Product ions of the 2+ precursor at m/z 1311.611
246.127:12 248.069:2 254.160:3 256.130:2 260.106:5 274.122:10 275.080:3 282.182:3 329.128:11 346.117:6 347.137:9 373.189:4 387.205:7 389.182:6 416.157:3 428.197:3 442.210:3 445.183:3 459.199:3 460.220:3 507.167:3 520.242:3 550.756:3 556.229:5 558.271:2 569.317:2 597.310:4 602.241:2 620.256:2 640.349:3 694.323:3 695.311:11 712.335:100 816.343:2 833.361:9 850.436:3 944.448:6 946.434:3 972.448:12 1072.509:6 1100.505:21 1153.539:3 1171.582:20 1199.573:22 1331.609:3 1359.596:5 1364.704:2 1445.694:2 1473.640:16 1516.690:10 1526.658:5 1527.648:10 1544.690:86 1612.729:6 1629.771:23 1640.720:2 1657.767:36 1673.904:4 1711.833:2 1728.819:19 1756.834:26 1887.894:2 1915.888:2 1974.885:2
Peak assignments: 712.335 b7+ | 1544.690 b14+ | 1657.767 b15+ | 1756.834 b16+ | 1629.771 a15+ | 1199.573 b11+ | 1100.505 b10+ | 1171.582 a11+ | 1473.640 b13+ | 246.127 internal C[Carbamidomethyl]L-CO | 972.448 b9+ | 695.311 b7-NH3+ | 329.128 internal VC[Carbamidomethyl]S-H2O | 1527.648 b14-NH3+ | 274.122 internal C[Carbamidomethyl]L | 1516.690 a14+ | 347.137 internal VC[Carbamidomethyl]S | 387.205 internal C[Carbamidomethyl]LL | 389.182 internal PYQ | 944.448 a9+ | 346.117 internal C[Carbamidomethyl]NA | 1072.509 a10+ | 260.106 internal VC[Carbamidomethyl] | 1359.596 b12+ | 556.229 internal PSANAD | 1526.658 b14-H2O+ | 597.310 b6+ | 373.189 internal IVC[Carbamidomethyl] | 254.160 b2+ | 459.199 internal C[Carbamidomethyl]NAI | 445.183 internal VC[Carbamidomethyl]NA | 507.167 internal C[Carbamidomethyl]SVC[Carbamidomethyl] | 694.323 b7-H2O+ | 460.220 internal IVC[Carbamidomethyl]S | 520.242 y4+ | 275.080 internal C[Carbamidomethyl]N | 1331.609 a12+ | 248.069 internal C[Carbamidomethyl]S | 256.130 internal PSA
Leading candidate: RPSANADPYQVC[Carbamidomethyl]NAIVC[Carbamidomethyl]SVC[Carbamidomethyl]LLD
Confidence: 0.99
Not ruled out: none close
PTMs: carbamidomethylation on C12, carbamidomethylation on C17 and carbamidomethylation on C20
Chemical formula: C109H176N32O37S3
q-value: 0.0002
From protein: Glutamine synthetase (g.12758, A0A1B6FKB6)

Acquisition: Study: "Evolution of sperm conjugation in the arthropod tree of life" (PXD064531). The digesting enzyme was trypsin. MS instrument: Orbitrap Fusion Lumos.